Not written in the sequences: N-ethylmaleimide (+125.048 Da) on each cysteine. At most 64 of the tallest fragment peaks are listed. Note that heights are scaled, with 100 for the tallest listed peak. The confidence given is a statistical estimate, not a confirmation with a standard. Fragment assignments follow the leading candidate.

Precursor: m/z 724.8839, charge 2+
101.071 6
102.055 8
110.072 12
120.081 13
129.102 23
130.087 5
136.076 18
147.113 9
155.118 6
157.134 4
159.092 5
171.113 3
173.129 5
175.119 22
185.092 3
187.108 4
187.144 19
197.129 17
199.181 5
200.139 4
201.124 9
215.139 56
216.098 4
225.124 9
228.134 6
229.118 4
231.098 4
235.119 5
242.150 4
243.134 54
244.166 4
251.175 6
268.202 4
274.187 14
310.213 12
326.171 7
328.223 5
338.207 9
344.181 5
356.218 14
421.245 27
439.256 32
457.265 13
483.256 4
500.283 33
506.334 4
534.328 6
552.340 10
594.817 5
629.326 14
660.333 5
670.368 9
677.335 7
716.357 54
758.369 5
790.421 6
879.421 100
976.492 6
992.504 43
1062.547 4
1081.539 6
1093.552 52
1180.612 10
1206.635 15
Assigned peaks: a(1)+ (102.06) | immonium Y (136.08) | y(1)+ (175.12) | EV-CO internal (201.12) | a(2)+ (215.14) | b(2)-H2O+ (225.12) | EV internal (229.12) | b(2)+ (243.13) | y(2)+ (274.19) | PEV internal (326.17) | a(3)+ (328.22) | b(3)-H2O+ (338.21) | b(3)+ (356.22) | b(4)-H2O+ (439.26) | b(4)+ (457.27) | y(4)-NH3+ (483.26) | y(4)+ (500.28) | b(5)-H2O+ (552.34) | y(10)-H2O++ (594.82) | y(5)+ (629.33) | y(6)+ (716.36) | y(7)+ (879.42) | y(8)+ (992.50) | y(9)+ (1093.55) | y(10)+ (1206.64)
Suggested sequence: ELLTLYSEPEVR
Certainty: near certain
Modified residues: none | Molecular formula: C65H105N15O22 | Calculated monoisotopic mass: 1447.7559 Da | Error: -1.8 ppm | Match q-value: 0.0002 | Source protein: Muscle-specific protein 300 kDa (Msp300, M9MRD1) | Taxon: Drosophila melanogaster | Measured neutral mass: 1447.753 Da

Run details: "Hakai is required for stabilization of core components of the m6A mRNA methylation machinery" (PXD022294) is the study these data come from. In terms of species, the sample is from Drosophila melanogaster. Sample details: strain: S2R+; material: cells; genotype: control knockdown (lacZ dsRNA). The digestion used trypsin. Spectra were acquired by HCD fragmentation; the instrument was Q Exactive Plus.